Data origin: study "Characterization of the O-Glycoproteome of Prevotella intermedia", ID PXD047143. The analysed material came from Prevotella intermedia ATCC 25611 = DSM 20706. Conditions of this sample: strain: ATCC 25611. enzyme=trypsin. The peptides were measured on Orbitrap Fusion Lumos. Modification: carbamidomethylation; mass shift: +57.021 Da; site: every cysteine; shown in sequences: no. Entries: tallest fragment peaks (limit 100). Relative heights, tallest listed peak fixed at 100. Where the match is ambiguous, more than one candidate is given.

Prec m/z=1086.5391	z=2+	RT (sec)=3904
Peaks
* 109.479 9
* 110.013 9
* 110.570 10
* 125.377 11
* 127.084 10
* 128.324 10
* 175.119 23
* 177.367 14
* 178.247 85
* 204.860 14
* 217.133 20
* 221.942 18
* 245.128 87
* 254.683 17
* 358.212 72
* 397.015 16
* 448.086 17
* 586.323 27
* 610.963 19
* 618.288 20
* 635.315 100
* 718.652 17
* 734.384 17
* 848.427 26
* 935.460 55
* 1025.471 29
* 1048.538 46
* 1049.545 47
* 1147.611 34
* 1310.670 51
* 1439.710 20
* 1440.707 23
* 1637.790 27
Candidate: [Delta:H(2)C(2)]-FALLDM[Oxidation]EYVLSNVPAYER
Probability correct: 0.85
Monoisotopic mass: 2171.0609 Da; Error: +1.3 ppm; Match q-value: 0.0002; Order not shown by the fragments: F1-A2, L4-D5, P14-E17
Identified fragments: 175.119 y1; 217.133 a2; 245.128 b2; 358.212 b3; 586.323 b5; 618.288 y5-NH3; 635.315 y5; 734.384 y6; 848.427 y7; 935.460 y8; 1025.471 b8; 1048.538 y9; 1049.545 y9 iso1; 1147.611 y10; 1310.670 y11; 1439.710 y12; 1440.707 y12 iso1; 1637.790 y14-CH4SO